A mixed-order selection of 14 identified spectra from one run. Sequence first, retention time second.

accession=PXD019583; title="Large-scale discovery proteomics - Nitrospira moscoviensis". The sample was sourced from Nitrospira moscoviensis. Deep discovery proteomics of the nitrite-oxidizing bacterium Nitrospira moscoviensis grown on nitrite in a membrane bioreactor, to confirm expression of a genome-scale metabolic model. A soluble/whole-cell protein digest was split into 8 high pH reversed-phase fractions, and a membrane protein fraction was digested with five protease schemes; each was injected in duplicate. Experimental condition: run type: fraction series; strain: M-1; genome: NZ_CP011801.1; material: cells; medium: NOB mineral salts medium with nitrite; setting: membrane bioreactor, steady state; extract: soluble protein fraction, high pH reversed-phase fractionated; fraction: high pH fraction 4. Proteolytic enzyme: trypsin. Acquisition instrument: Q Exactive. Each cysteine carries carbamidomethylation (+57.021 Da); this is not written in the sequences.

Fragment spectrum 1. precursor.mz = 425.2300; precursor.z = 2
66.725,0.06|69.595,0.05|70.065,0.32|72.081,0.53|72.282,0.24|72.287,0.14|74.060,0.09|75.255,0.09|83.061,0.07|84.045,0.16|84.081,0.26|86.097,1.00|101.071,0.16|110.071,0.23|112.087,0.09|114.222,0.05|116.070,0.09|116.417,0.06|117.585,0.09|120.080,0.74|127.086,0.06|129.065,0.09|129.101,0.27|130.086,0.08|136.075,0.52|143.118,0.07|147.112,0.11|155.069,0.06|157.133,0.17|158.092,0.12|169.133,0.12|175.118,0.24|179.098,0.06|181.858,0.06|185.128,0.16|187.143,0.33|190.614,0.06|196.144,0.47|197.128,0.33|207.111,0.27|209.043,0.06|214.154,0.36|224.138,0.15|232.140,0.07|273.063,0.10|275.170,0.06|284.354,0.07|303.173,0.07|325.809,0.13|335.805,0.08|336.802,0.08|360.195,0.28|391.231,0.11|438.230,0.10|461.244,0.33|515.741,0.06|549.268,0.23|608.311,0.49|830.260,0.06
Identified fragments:
86.097: immonium L/I
120.080: immonium F
608.311: y6
214.154: a2
461.244: y5
360.195: y4
175.118: y1
84.045: immonium Q-NH3
101.071: a1
224.138: b2-H2O
158.092: y1-NH3
74.060: immonium T
112.087: immonium R-NH3
303.173: y3
232.140: y2
Interpretation: QIFTGAGR 99%
tR = 21.5 min

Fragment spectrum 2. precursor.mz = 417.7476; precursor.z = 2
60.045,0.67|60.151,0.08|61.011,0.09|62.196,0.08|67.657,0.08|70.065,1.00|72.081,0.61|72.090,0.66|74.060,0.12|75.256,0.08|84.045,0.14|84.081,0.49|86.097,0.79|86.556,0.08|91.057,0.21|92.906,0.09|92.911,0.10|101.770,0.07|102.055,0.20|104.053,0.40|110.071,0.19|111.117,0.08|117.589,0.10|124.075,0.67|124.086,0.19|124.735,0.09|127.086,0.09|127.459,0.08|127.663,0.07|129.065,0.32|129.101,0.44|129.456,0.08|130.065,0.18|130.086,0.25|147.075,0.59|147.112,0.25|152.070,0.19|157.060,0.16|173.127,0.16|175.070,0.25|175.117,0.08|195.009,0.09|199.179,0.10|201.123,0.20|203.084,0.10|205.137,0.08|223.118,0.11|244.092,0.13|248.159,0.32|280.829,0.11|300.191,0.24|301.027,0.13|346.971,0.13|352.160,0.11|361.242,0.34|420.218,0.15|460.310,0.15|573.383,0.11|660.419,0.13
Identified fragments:
86.097: immonium L/I
60.045: a1
72.081: immonium V
147.075: a2
84.081: immonium K-NH3
129.101: y1-H2O
361.242: y3
248.159: y2
130.086: y1-NH3
175.070: b2
147.112: y1
300.191: int(SLV)
157.060: b2-H2O
460.310: y4
660.419: y6
244.092: b3-H2O
74.060: immonium T
Interpretation: SSSLVLTK 99%
tR = 19.2 min

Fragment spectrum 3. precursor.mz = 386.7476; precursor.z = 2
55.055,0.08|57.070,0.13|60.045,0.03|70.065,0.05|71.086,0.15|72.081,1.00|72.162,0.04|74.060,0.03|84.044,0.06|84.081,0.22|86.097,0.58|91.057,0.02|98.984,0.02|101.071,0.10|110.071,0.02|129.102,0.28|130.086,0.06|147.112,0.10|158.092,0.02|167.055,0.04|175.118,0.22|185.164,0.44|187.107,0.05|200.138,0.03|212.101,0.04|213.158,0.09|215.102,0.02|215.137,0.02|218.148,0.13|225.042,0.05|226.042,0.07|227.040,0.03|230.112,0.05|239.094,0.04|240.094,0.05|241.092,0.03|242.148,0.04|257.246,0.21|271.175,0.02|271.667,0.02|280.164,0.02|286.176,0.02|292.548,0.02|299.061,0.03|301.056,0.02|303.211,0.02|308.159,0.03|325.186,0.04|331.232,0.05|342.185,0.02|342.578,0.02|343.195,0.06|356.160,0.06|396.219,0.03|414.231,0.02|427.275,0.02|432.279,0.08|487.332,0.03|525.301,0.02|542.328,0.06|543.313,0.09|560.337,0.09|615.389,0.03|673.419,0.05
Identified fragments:
72.081: immonium V
86.097: immonium L/I
185.164: a2
129.102: y1-H2O
84.081: immonium K-NH3
218.148: y2
101.071: immonium Q
147.112: y1
543.313: y5-NH3
560.337: y5
213.158: b2
432.279: y4
84.044: immonium Q-NH3
542.328: y5-H2O
130.086: y1-NH3
343.195: int(LQT)
673.419: y6
331.232: y3
230.112: int(QT)
325.186: int(LQT-H2O)
212.101: int(QT-H2O)
242.148: int(LQ)
74.060: immonium T
200.138: y2-H2O
414.231: int(QTLA)
271.667: y5-H2O^2
286.176: int(TLA)
215.137: int(TL)
Interpretation: VLQTLAK 99%
tR = 16.2 min

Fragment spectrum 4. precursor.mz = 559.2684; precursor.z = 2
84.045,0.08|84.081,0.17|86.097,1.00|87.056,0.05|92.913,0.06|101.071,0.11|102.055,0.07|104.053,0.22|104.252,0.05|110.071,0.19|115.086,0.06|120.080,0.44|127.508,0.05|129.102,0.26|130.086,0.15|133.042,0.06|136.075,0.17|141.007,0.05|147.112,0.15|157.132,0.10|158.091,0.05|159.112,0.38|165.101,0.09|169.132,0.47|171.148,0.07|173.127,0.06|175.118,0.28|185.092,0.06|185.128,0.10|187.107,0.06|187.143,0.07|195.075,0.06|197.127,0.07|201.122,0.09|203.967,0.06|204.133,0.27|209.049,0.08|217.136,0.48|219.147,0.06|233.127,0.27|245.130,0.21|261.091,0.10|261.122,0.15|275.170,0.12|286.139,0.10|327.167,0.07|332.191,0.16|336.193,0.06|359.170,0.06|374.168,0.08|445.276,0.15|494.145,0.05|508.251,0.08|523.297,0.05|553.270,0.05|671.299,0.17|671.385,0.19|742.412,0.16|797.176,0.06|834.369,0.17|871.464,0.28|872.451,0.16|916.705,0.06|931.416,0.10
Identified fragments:
159.112: a2
175.118: y1
104.053: immonium M
136.075: immonium Y
834.369: y6
931.416: y7
508.251: y4
187.107: b2
158.091: y1-NH3
Interpretation: SVPYYTTMR 98%
tR = 40.0 min

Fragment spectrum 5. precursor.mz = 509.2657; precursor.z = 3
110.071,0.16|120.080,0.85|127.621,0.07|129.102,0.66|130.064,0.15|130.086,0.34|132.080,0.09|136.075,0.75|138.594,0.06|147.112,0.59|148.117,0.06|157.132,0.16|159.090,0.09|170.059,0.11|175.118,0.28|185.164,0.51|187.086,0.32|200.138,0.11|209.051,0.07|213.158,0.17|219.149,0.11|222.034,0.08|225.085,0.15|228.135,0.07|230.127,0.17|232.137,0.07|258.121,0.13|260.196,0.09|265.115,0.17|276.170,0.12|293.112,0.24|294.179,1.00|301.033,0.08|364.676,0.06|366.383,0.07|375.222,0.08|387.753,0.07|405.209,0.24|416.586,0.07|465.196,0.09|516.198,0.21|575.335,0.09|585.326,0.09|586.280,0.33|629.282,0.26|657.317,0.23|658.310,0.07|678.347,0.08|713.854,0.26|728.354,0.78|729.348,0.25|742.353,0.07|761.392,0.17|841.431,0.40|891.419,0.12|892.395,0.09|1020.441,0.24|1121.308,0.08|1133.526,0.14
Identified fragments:
294.179: y2
120.080: immonium F
728.354: b6
136.075: immonium Y
129.102: y1-H2O
147.112: y1
185.164: a2
841.431: b7
130.086: y1-NH3
586.280: y4
713.854: y11^2
293.112: int(YE)
405.209: y3-H2O
657.317: y10^2
516.198: int(DRED)
265.115: int(YE-CO)
213.158: b2
276.170: y2-H2O
364.676: b6^2
148.117: y1+i
Interpretation: VLDREDLVYEFK 99%
tR = 61.9 min

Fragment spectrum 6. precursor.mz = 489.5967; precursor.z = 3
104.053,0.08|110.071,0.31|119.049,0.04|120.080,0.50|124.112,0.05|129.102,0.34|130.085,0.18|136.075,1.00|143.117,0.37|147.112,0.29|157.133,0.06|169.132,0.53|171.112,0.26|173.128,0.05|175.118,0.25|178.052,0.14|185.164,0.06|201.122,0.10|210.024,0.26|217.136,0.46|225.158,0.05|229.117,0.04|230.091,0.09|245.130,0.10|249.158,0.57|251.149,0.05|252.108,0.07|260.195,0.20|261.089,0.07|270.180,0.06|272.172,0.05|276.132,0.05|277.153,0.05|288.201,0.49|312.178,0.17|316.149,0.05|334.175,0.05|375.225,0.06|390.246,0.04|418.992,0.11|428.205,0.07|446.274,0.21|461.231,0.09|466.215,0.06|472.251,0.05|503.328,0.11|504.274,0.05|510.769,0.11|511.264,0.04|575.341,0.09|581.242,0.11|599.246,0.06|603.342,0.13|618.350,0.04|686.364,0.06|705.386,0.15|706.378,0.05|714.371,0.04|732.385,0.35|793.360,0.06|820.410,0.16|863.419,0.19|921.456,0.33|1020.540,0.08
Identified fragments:
136.075: immonium Y
249.158: a2
129.102: y1-H2O
921.456: y8
147.112: y1
130.085: y1-NH3
820.410: y7
705.386: y6
503.328: y4
510.769: y9^2
461.231: y8^2
1020.540: y9
270.180: int(GIV)
277.153: b2
334.175: b3
472.251: int(DLSR)
316.149: int(VTD)
618.350: y5
390.246: y3
Interpretation: YIGIVTDSDLSRK 99%
tR = 45.2 min

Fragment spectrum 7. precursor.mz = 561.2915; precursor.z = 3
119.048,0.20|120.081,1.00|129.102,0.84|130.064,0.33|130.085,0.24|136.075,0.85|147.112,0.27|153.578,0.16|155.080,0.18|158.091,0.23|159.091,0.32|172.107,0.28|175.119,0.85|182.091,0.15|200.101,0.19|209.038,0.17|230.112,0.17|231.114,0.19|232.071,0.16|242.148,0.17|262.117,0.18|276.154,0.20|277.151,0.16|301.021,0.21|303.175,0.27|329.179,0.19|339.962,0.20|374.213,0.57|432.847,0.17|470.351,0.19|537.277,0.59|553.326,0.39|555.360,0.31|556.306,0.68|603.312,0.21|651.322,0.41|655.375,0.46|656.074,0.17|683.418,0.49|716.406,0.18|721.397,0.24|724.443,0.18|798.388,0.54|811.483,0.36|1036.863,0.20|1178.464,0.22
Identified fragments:
120.081: immonium F
175.119: y1
136.075: immonium Y
556.306: b6
537.277: y5
374.213: y4
798.388: y7
655.375: b7
651.322: y6
303.175: y3
158.091: y1-NH3
200.101: int(AGA)
329.179: b3
262.117: int(FN)
230.112: int(TQ)
Interpretation: KAEGVAVTQFNYAGAR 99%
tR = 42.4 min

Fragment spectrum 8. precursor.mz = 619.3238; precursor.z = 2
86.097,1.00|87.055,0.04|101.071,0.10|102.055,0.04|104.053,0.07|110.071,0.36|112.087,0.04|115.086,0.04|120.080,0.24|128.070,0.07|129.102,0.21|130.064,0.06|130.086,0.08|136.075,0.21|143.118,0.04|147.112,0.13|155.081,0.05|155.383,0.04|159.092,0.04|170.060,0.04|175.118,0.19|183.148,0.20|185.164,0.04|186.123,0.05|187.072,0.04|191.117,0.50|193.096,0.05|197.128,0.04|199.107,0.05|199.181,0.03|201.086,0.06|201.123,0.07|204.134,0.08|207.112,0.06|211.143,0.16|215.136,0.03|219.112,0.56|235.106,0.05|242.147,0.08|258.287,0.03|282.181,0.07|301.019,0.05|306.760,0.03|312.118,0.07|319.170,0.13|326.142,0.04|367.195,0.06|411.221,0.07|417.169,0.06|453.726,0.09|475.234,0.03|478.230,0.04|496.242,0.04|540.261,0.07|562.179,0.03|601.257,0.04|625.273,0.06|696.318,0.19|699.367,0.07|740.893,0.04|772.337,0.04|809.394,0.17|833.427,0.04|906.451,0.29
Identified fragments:
86.097: immonium L/I
219.112: b2
191.117: a2
906.451: y8
120.080: immonium F
136.075: immonium Y
129.102: y1-H2O
183.148: int(IP-CO)
696.318: y6
809.394: y7
211.143: int(IP)
147.112: y1
453.726: y8^2
130.086: y1-NH3
204.134: y2
282.181: int(PLA)
411.221: int(PLAE)
540.261: int(PLAEE)
625.273: y5
201.086: int(AE)
367.195: y3
186.123: y2-H2O
496.242: y4
478.230: y4-H2O
102.055: immonium E
Interpretation: AFIPLAEEYGK 99%
tR = 63.0 min

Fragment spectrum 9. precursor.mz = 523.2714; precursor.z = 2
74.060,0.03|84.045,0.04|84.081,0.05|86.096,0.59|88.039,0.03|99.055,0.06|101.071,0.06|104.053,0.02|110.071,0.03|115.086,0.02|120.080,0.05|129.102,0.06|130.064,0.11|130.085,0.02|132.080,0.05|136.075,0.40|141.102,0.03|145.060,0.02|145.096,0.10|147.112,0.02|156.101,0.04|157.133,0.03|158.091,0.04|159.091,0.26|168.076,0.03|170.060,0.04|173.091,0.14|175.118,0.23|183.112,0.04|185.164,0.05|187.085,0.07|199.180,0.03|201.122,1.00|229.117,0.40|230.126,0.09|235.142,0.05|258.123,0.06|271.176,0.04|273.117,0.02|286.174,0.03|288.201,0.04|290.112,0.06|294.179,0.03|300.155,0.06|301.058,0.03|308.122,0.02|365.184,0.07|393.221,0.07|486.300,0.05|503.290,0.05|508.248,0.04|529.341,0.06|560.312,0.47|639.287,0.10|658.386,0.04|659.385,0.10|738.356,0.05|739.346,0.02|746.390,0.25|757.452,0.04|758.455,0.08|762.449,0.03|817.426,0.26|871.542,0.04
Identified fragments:
201.122: a2
86.096: immonium L/I
560.312: y5
229.117: b2
817.426: y7
159.091: immonium W
746.390: y6
175.118: y1
230.126: int(AW-CO)
365.184: y6-NH3^2
101.071: immonium Q
258.123: int(AW)
300.155: b3
503.290: y4
271.176: y2-NH3
84.045: immonium Q-NH3
158.091: y1-NH3
288.201: y2
88.039: a1
273.117: int(GSQ)
Interpretation: DIAWGSQIR 99%
Likely also present: GSYVMDFAR (2+, m/z 523.24): b2 145.060, b3 308.122, y3 393.221, y4 508.248, y5 639.287, y6 738.356
tR = 52.0 min

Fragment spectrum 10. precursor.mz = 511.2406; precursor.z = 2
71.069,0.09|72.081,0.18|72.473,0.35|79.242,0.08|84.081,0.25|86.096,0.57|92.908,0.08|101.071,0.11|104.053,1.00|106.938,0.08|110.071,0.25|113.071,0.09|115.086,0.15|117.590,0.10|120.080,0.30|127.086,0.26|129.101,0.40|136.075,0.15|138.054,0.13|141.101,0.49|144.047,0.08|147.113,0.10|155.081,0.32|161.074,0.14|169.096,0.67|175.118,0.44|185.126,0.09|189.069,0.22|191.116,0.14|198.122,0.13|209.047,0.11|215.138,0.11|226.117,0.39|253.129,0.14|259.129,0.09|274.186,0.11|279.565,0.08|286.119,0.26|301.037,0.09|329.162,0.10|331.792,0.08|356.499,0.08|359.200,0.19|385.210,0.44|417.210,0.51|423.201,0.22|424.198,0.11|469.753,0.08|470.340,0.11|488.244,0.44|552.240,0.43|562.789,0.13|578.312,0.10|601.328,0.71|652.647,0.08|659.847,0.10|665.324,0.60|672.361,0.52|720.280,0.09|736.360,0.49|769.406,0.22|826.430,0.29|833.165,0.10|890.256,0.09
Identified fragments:
104.053: immonium M
601.328: y5-CH4SO
665.324: y5
86.096: immonium L/I
672.361: y6-CH4SO
417.210: y7^2
736.360: y6
385.210: y7-CH4SO^2
488.244: y4-CH4SO
175.118: y1
552.240: y4
226.117: int(GPA)
286.119: b3
189.069: b2
423.201: y3
359.200: y3-CH4SO
161.074: a2
Interpretation: MGPALETM[+15.9949]R 99%
tR = 26.8 min

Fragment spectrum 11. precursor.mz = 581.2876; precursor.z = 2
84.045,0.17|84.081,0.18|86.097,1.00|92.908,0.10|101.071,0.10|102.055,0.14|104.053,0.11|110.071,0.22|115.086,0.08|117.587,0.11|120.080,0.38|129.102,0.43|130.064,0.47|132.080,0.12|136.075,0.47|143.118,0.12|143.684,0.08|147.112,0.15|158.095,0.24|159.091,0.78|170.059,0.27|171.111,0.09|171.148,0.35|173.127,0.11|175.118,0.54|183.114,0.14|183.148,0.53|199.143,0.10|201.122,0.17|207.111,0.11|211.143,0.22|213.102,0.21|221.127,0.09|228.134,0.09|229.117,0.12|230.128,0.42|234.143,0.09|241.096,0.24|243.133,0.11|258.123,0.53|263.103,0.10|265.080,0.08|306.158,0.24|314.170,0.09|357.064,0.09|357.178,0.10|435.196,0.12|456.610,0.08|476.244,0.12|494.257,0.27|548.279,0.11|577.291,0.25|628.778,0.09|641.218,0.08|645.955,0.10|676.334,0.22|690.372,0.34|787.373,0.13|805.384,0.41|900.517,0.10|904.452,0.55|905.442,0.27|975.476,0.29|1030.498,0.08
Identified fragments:
86.097: immonium L/I
159.091: immonium W
904.452: y7
175.118: y1
258.123: b2
230.128: a2
805.384: y6
975.476: y8
306.158: y2
158.095: y1-NH3
676.334: y5
84.045: immonium E-H2O
102.055: immonium E
787.373: y6-H2O
435.196: y3
104.053: immonium M
548.279: y4
101.071: immonium Q
357.178: int(VEQ)
Interpretation: WAVEQIEMR 99%
tR = 60.2 min

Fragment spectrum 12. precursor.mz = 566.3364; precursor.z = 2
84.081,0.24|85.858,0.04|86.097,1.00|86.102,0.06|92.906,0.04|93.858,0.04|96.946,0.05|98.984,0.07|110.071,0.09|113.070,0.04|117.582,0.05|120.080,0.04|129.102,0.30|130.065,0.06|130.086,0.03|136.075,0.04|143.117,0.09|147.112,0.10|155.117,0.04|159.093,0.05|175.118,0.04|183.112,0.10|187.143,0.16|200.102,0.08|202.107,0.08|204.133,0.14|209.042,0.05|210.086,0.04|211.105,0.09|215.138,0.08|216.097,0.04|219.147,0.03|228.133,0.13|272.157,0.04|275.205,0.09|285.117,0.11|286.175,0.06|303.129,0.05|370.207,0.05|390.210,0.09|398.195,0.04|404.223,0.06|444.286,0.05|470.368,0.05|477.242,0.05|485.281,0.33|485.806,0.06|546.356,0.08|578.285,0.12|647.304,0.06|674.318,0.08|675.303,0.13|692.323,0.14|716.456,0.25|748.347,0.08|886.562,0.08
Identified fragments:
86.097: immonium L/I
129.102: y1-H2O
716.456: y7
84.081: immonium K-NH3
228.133: int(GLG)
285.117: b4-H2O
147.112: y1
275.205: y2
546.356: y5
886.562: y9
286.175: int(LAT)
303.129: b4
216.097: int(GTG)
398.195: b5-H2O
272.157: int(TGL)
130.086: y1-NH3
Interpretation: SGTGLGLATVKK 99%
tR = 22.6 min

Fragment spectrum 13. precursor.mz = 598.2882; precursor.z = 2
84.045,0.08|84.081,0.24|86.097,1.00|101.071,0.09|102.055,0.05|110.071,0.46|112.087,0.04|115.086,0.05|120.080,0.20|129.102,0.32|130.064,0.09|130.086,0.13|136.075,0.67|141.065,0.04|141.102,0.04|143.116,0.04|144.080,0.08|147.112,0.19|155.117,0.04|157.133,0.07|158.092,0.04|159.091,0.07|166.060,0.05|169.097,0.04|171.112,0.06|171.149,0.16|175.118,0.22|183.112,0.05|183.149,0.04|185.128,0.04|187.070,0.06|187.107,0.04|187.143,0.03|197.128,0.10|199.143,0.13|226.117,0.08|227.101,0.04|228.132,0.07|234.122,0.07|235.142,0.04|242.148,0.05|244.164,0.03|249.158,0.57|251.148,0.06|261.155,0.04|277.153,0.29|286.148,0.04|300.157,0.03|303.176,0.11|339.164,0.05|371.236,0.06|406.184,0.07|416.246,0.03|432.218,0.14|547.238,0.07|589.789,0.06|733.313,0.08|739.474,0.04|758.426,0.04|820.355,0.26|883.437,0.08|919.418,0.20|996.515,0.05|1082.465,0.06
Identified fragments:
86.097: immonium L/I
136.075: immonium Y
249.158: a2
277.153: b2
820.355: y6
175.118: y1
919.418: y7
432.218: y3
303.176: y2
101.071: immonium Q
733.313: y5
84.045: immonium E-H2O
547.238: y4
159.091: immonium W
102.055: immonium E
112.087: immonium R-NH3
187.107: int(VS)
169.097: int(VS-H2O)
158.092: y1-NH3
286.148: y2-NH3
Interpretation: LYVSWDEQR 99%
tR = 52.0 min

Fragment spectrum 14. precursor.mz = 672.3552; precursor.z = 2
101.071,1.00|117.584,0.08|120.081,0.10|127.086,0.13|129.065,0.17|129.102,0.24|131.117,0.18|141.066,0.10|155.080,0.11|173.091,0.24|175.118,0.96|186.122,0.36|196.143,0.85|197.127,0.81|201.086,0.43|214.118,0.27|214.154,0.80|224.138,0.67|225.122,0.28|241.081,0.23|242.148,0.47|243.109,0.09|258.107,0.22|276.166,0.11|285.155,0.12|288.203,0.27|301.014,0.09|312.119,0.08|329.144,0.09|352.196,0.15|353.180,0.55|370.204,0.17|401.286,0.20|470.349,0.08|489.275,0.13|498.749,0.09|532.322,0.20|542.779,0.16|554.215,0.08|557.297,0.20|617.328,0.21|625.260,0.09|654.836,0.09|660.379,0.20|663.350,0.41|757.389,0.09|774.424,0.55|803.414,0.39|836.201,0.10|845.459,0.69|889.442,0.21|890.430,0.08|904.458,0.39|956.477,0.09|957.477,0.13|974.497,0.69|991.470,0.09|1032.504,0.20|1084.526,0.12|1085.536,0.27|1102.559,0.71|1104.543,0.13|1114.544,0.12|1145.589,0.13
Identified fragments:
101.071: a1
175.118: y1
214.154: a2
1102.559: y9
845.459: y7
974.497: y8
224.138: b2-H2O
353.180: b3-NH3
774.424: y6
242.148: b2
201.086: int(EA)
663.350: parent-H2O^2
225.122: b2-NH3
288.203: y2
1085.536: y9-NH3
173.091: int(EA-CO)
258.107: int(QE)
401.286: y3
660.379: y5
532.322: y4
370.204: b3
542.779: y9-H2O^2
352.196: b3-H2O
957.477: y8-NH3
757.389: y6-NH3
329.144: int(QEA)
956.477: y8-H2O
243.109: int(NQ)
Interpretation: QLQEANQMLLR 99%
tR = 47.1 min